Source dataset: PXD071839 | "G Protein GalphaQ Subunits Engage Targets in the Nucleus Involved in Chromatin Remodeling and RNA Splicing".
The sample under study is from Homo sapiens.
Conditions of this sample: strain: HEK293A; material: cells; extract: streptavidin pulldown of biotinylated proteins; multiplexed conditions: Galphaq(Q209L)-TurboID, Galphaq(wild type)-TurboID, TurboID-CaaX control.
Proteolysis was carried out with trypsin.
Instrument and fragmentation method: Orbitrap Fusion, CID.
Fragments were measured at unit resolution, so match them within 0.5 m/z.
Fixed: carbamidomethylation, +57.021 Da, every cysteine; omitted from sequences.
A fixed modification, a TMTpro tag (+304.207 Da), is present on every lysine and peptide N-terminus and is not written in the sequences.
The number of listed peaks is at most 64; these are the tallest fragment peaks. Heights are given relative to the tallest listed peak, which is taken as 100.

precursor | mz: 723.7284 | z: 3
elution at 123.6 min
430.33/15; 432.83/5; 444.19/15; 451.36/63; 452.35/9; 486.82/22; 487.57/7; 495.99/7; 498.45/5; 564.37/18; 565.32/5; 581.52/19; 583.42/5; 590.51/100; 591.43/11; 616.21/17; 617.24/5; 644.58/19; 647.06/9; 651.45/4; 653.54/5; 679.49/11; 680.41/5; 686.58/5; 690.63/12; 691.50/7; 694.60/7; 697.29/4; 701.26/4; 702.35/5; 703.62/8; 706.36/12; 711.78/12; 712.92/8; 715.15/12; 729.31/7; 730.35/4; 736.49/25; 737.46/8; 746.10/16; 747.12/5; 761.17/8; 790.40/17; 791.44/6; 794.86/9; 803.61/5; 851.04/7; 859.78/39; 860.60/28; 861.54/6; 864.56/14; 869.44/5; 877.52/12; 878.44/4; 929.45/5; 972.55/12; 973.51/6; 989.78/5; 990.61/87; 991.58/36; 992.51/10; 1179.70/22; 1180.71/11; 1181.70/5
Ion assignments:
y1 +K	451.36
y2 +L	564.37
y3 +D	679.49
y4 +G	736.49
y5 +Q	864.56
y5++	432.83
y6++ +M	498.45
y8 +PS	1179.70
y8++	590.51
y9++ +L	647.06
y10++ +S	690.63
b5	790.40
b6 +S	877.52
b7 +L	990.61
b7++	495.99
b10++ +PSM	653.54
b12++ +QG	746.10
b13++ +D	803.61
b14++ +L	859.78
y8-H2O++	581.52
b7-H2O	972.55
b7-H2O++	486.82
b10-H2O++	644.58
b14-H2O++	851.04
y1 isotope	452.35
y2 isotope	565.32
y3 isotope	680.41
y4 isotope	737.46
b5 isotope	791.44
b6 isotope	878.44
b7-H2O isotope	973.51
b7 isotope	991.58
y8 isotope	1180.71
Interpretation: AEADVSLPSMQGDLK
ID confidence: secure
Precursor error: -0.5 ppm
Intensity explained: 71%
From protein: Protein AHNAK2 (AHNAK2, Q8IVF2)
Protein positions: 3338-3352
Organism: Homo sapiens